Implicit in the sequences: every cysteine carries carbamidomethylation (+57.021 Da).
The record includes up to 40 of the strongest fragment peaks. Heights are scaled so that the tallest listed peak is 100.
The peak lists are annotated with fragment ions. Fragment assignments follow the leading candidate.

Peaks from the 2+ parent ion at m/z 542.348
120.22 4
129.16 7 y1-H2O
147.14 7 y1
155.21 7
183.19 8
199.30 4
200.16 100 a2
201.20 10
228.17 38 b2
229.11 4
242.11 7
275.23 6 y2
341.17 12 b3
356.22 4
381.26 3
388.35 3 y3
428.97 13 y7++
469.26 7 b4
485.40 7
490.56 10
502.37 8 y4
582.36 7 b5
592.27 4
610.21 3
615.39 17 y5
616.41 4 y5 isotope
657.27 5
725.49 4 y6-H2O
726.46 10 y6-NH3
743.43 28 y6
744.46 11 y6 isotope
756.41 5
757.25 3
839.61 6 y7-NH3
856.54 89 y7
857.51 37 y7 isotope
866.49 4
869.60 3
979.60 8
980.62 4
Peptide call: NILQLNLKK
Confidence: 99%
Share of listed intensity explained: 79% | Measured neutral mass: 1082.681 Da | Termini: one end was not made by the enzyme

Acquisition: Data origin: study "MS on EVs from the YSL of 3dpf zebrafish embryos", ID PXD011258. The specimen is from Danio rerio. Sample conditions: material: extracellular vesicles. Cleavage enzyme: trypsin. Precursors were fragmented using HCD; instrument: LTQ Orbitrap. The fragment scans are low resolution (about ±0.5 m/z).